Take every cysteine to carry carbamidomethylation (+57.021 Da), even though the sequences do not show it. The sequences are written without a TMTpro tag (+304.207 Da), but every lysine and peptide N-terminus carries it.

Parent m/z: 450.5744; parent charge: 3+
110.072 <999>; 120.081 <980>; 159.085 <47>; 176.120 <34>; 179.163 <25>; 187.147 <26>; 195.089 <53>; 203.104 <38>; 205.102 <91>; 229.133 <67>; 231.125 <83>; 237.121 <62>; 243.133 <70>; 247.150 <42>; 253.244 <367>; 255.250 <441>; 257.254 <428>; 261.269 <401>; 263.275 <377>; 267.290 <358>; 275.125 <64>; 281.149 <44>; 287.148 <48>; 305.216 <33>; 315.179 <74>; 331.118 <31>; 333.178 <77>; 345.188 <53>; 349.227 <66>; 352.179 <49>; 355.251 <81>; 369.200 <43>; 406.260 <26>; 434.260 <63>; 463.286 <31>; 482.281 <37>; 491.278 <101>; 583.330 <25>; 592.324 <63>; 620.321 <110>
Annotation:
| m/z | ion |
|---|---|
| 369.200 | y3 |
| 482.281 | y4 |
| 583.330 | y5 |
| 434.260 | b1 |
| 491.278 | b2 |
| 620.321 | b3 |
| 406.260 | a1 |
| 463.286 | a2 |
| 592.324 | a3 |
| 195.089 | int. HG |
| 110.072 | Imm-H |
| 120.081 | Imm-F |
| 305.216 | tag ion |
Top candidate: EGEFTLHGR (95%)
PTMs: only the fixed ones | Molecular formula: C53[13C]7H93N15[15N]2O18 | Calculated monoisotopic mass: 1348.7060 Da | Explained intensity: 42% | Precursor neutral mass: 1348.701 Da | Residues the ladder does not order: H7-R9

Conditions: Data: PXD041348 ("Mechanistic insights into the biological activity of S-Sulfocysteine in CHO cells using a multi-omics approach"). The sample under study is from Cricetulus griseus. Enzyme used for proteolysis: trypsin. Instrument: timsTOF Pro.